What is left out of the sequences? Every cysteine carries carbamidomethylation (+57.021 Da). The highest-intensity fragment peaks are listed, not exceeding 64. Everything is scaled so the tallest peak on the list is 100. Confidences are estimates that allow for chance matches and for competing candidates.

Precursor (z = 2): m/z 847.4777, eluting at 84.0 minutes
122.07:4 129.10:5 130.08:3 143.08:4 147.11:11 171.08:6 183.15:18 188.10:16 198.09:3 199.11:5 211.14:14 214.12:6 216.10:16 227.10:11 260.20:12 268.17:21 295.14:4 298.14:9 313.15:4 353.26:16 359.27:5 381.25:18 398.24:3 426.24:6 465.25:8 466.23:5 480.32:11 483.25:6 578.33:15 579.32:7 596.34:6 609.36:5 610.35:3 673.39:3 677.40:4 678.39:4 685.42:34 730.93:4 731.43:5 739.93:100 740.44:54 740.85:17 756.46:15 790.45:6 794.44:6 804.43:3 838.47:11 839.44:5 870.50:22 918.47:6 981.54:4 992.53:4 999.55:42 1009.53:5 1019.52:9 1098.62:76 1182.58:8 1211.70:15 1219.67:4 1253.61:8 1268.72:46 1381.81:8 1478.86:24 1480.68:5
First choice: NTPLGIVENAPTQVLK
Est. probability: 99%
PTMs: none; Monoisotopic mass: 1692.9410 Da; Bonds covered: 13 of 15; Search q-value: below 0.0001; Measured neutral mass: 1692.941 Da; Residues whose order the peaks leave open: P11-Q13
Assigned peaks: {"y1 +K": 147.11, "y2 +L": 260.20, "y3 +V": 359.27, "y6 +PTQ": 685.42, "y7 +A": 756.46, "y8 +N": 870.50, "y9 +E": 999.55, "y10 +V": 1098.62, "y11 +I": 1211.70, "y12 +G": 1268.72, "y13 +L": 1381.81, "y14 +P": 1478.86, "y14++": 739.93, "y15++ +T": 790.45, "b2 +NT": 216.10, "b3 +P": 313.15, "b4 +L": 426.24, "b5 +G": 483.25, "b6 +I": 596.34, "b10": 1009.53, "y1-H2O": 129.10, "y1-NH3": 130.08, "y9-H2O": 981.54, "y14-H2O++": 730.93, "b2-H2O": 198.09, "b3-H2O": 295.14, "b5-H2O": 465.25, "b5-NH3": 466.23, "b6-H2O": 578.33, "b7-H2O": 677.40, "b7-NH3": 678.39, "a2": 188.10, "a4": 398.24, "parent-H2O++": 838.47, "int. PL-CO": 183.15, "int. TP": 199.11, "int. PL": 211.14, "int. PLG": 268.17, "int. PLGI": 381.25, "int. PLGIV": 480.32, "int. PLGIVE": 609.36, "y14-H2O++ isotope": 731.43}

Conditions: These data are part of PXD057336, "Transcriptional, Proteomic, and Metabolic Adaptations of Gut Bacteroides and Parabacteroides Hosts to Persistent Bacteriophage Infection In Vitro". Proteolysis: trypsin. How were the spectra acquired? On Orbitrap Exploris 480, using HCD.